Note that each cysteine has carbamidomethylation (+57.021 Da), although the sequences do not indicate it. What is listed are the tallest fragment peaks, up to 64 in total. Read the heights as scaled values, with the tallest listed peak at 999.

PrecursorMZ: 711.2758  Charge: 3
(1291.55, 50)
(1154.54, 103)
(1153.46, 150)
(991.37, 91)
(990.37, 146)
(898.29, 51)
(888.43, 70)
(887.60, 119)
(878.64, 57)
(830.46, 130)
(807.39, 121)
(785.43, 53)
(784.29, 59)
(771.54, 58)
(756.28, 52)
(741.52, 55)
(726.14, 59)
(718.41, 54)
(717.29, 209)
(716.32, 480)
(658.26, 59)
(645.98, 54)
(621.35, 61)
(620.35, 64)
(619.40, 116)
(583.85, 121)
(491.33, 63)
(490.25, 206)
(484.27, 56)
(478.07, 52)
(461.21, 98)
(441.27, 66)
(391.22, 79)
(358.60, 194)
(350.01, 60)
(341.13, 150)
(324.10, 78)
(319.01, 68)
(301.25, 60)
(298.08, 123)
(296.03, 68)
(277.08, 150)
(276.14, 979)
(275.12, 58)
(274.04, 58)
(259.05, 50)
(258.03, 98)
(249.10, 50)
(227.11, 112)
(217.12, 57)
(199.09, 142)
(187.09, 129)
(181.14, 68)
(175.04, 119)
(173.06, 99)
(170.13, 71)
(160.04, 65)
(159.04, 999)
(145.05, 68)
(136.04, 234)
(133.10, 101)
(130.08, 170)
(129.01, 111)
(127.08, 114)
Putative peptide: GDWCYCHYCNPEVDTR 99%
Molecular formula: C89H122N26O30S3; Calculated mass: 2130.7982 Da; Share of listed intensity explained: 61%; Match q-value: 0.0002; Protein match: Epididymal protein 13 (A0A4X1T4H8)
Explained peaks:
(1291.55, 50) (?)
(1154.54, 103) (y9 isotope)
(1153.46, 150) (y9)
(991.37, 91) (y8 isotope)
(990.37, 146) (y8)
(898.29, 51) (?)
(888.43, 70) (?)
(887.60, 119) (y13^2)
(878.64, 57) (?)
(830.46, 130) (y7)
(807.39, 121) (y12^2)
(785.43, 53) (?)
(784.29, 59) (?)
(771.54, 58) (?)
(756.28, 52) (?)
(741.52, 55) (?)
(726.14, 59) (?)
(718.41, 54) (?)
(717.29, 209) (y6 isotope)
(716.32, 480) (y6)
(658.26, 59) (?)
(645.98, 54) (y10^2)
(621.35, 61) (?)
(620.35, 64) (?)
(619.40, 116) (y5)
(583.85, 121) (?)
(491.33, 63) (y4 isotope)
(490.25, 206) (y4)
(484.27, 56) (?)
(478.07, 52) (?)
(461.21, 98) (?)
(441.27, 66) (?)
(391.22, 79) (y3)
(358.60, 194) (y6^2)
(350.01, 60) (?)
(341.13, 150) (b3-H2O)
(324.10, 78) (?)
(319.01, 68) (?)
(301.25, 60) (?)
(298.08, 123) (?)
(296.03, 68) (?)
(277.08, 150) (?)
(276.14, 979) (y2)
(275.12, 58) (?)
(274.04, 58) (?)
(259.05, 50) (?)
(258.03, 98) (y2-H2O)
(249.10, 50) (?)
(227.11, 112) (?)
(217.12, 57) (?)
(199.09, 142) (?)
(187.09, 129) (?)
(181.14, 68) (?)
(175.04, 119) (y1)
(173.06, 99) (b2)
(170.13, 71) (?)
(160.04, 65) (?)
(159.04, 999) (imm(W))
(145.05, 68) (a2)
(136.04, 234) (imm(Y))
(133.10, 101) (?)
(130.08, 170) (?)
(129.01, 111) (?)
(127.08, 114) (?)

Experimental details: Species of origin: Sus scrofa domesticus. Sample details: strain: Yorkshire; material: seminal plasma extracellular vesicles; extract: ultracentrifugation-isolated vesicles, urea lysis, FASP trypsin digest. Peptides were produced with trypsin as the protease. Spectra from Orbitrap Fusion, fragmentation method HCD. MS2 resolution: low (0.5 m/z tolerance).